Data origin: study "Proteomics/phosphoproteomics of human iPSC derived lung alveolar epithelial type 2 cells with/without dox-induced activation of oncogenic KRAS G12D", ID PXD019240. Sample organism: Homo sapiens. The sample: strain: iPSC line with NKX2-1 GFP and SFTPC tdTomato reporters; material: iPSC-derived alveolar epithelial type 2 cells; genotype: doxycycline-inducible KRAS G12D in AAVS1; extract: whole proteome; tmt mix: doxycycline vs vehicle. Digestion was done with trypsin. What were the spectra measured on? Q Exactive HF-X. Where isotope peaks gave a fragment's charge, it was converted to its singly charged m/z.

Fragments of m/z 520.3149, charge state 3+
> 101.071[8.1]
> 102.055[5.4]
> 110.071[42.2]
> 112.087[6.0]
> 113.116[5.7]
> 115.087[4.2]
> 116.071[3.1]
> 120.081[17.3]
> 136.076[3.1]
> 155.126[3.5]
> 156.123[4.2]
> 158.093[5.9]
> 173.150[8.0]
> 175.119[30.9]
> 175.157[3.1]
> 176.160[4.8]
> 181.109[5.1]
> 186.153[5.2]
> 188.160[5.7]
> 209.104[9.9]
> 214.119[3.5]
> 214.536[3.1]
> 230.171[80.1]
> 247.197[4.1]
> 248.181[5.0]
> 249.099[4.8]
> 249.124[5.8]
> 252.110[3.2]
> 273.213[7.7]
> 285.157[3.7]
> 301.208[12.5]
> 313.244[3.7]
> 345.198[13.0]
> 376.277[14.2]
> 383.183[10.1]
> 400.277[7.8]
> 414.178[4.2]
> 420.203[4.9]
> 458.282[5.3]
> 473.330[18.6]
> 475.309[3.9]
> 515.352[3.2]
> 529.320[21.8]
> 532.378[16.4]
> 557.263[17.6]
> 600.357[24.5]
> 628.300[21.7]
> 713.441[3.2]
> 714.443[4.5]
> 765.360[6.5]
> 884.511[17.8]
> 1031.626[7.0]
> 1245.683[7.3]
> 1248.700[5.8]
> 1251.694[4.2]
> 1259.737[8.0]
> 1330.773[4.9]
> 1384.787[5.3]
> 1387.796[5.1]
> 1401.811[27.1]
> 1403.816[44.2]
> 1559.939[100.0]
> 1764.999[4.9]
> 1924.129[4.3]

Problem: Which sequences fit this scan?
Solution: [TMT6plex]-AVEALQGEK[TMT6plex]R
Chance of being right: 99%
Other possibilities: none

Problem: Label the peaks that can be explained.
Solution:
  101.071 imm. Q
  102.055 imm. E
  112.087 imm. R-NH3
  158.093 y1-NH3
  175.119 y1
  230.171 cleaved tag
  273.213 a1
  301.208 b1
  400.277 b2
  515.352 y2-NH3
  529.320 b3
  532.378 y2
  600.357 b4
  713.441 b5